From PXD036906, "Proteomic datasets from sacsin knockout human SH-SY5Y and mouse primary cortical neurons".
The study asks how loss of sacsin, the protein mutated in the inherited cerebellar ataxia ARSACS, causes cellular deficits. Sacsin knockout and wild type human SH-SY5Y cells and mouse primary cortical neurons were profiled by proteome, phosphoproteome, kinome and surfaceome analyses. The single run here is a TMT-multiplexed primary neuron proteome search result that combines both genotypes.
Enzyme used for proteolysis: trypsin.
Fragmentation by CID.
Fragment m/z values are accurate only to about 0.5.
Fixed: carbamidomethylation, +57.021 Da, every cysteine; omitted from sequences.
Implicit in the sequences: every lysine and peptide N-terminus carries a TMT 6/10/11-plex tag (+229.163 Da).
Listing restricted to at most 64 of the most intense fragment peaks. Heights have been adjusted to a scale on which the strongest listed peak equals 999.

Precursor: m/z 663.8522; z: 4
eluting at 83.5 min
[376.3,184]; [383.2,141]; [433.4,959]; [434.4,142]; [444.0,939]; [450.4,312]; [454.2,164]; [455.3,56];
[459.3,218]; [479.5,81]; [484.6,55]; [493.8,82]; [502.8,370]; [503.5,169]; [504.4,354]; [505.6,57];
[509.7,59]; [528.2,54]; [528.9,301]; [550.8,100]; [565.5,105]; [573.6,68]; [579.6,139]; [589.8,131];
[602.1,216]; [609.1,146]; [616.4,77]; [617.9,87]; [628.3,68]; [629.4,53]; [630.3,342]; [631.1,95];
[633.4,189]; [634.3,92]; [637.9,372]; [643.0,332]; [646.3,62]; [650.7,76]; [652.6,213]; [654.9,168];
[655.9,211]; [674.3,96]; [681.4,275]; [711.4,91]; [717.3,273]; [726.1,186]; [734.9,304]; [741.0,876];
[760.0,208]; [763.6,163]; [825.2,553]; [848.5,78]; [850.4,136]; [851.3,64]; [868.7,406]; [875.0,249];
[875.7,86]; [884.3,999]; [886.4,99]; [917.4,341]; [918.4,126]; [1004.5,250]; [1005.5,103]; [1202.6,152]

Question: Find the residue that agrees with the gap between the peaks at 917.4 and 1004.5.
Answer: gap=87.1; residue=serine (S); residue mass=87.0

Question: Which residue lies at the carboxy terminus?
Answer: K (lysine).

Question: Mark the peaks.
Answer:
- 376.3: y1
- 433.4: y2
- 504.4: y3
- 633.4: y4
- 444.0: y7 2+
- 479.5: y8 2+
- 726.1: y13 2+
- 825.2: y15 2+
- 868.7: y16 2+
- 917.4: b8
- 1004.5: b9
- 1202.6: b11
- 763.6: b14 2+
- 848.5: b16 2+
- 884.3: b17 2+
- 875.0: b17-H2O 2+
- 434.4: y2 13C
- 634.3: y4 13C
- 918.4: b8 13C
- 1005.5: b9 13C

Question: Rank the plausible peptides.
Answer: SQGGGDSVSPTPPEGLAPGVEAGK
Conf.: 99%

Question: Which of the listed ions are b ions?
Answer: b8, b9, b11, b14, b16 and b17.